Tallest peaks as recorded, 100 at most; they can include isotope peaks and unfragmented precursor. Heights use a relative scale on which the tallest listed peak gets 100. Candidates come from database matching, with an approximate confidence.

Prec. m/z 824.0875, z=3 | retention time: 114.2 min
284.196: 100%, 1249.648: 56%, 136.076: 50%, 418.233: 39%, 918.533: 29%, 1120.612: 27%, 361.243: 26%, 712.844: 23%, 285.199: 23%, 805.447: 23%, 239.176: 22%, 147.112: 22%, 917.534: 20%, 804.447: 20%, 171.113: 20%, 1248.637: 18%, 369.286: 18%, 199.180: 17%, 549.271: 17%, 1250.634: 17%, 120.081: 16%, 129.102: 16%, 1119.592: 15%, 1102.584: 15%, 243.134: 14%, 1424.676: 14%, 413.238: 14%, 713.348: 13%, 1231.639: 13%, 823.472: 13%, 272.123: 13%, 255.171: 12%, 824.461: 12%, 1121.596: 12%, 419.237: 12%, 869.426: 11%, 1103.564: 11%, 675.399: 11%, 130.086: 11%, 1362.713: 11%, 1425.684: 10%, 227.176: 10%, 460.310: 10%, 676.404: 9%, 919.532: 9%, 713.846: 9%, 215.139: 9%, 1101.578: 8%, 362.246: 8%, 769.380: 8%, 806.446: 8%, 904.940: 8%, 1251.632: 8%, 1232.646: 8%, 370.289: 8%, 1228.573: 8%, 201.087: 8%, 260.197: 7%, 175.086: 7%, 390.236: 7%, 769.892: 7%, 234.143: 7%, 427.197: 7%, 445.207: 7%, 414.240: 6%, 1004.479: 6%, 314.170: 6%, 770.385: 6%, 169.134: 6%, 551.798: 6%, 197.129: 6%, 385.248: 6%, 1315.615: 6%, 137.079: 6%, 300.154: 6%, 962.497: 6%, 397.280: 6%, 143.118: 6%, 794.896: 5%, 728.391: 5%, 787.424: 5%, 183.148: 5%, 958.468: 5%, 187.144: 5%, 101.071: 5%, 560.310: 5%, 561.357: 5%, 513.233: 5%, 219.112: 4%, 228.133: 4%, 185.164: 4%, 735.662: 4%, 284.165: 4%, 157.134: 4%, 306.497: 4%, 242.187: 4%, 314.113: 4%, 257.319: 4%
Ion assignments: 120.081 = imm(F), 129.102 = y1-H2O, 130.086 = y1-NH3, 136.076 = imm(Y), 137.079 = imm(Y) iso1, 147.112 = y1, 227.176 = a2, 234.143 = y2, 255.171 = b2, 272.123 = int(AEA), 314.170 = int(LAE), 390.236 = a3, 418.233 = b3, 419.237 = b3 iso1, 445.207 = int(MLAE), 549.271 = b4, 712.844 = y14++, 713.348 = y14++ iso1, 713.846 = y14++ iso2, 769.380 = y15++, 869.426 = y17++, 904.940 = y18++, 1004.479 = y10, 1228.573 = y12, 1424.676 = y14, 1425.684 = y14 iso1
Interpretation: [+27.9949]-LLYMLAEALPVSHGAHFSGDVSK
Reliability: high
Chemical formula: C112H172N28O33S | Theoretical neutral mass: 2469.2362 Da | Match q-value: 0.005 | Observed mass: 2469.241 Da | Stretches of unproven order: L1-L2, E7-A8, P10-V11, S12-H13, G14-V21

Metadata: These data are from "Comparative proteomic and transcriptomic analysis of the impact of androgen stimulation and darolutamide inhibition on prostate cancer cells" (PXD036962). This sample is of Homo sapiens origin. Sample conditions: strain: VCaP; material: prostate cancer cell line. Peptides were generated by digestion with trypsin. The spectra come from Q Exactive Plus, and fragmentation was by HCD.